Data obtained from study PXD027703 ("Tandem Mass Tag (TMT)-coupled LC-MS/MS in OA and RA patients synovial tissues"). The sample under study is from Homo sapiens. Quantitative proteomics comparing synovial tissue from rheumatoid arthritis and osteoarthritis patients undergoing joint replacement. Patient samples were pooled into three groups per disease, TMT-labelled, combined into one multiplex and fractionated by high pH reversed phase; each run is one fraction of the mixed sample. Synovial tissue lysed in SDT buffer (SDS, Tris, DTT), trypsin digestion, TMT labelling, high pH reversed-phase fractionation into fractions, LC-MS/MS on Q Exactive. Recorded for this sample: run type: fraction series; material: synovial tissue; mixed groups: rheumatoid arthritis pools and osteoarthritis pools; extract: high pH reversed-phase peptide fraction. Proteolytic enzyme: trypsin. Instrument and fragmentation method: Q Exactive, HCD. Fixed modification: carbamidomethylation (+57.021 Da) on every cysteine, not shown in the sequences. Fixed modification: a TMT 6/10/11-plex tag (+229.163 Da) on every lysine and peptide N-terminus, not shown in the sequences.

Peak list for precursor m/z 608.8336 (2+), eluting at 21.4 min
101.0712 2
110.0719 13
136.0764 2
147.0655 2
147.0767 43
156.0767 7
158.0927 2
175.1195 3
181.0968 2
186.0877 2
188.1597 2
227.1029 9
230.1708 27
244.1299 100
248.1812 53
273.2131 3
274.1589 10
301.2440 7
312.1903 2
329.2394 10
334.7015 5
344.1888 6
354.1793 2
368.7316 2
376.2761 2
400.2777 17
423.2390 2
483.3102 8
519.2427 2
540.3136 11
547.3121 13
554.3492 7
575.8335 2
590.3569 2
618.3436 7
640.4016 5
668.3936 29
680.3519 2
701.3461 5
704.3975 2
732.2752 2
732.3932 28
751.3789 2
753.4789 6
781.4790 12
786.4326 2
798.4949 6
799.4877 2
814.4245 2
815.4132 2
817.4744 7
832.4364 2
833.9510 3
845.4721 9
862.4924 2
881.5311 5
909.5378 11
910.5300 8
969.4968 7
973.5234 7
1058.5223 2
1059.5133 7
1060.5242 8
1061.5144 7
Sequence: VAM[+15.9949]ANIQPQ
Certainty: high
Intensity explained: 60% | Backbone bonds with an ion: 8 of 8 | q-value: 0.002 | Protein: Vinculin (VCL, P18206) | Residues: 739-747 | Protein's organism: Homo sapiens | Measured neutral mass: 1215.653 Da | Peptide ends: one end was not made by the enzyme
Labelled peaks: 101.0712 immonium Q | 147.0767 y1 | 158.0927 AN-CO internal | 186.0877 AN internal | 227.1029 y2-NH3 | 230.1708 intact tag | 244.1299 y2 | 301.2440 a1 | 329.2394 b1 | 354.1793 y3-H2O | 400.2777 b2 | 483.3102 b3-CH4SO | 547.3121 b3 | 554.3492 b4-CH4SO | 590.3569 a4 | 618.3436 b4 | 668.3936 b5-CH4SO | 704.3975 a5 | 732.3932 b5 | 781.4790 b6-CH4SO | 845.4721 b6 | 909.5378 b7-CH4SO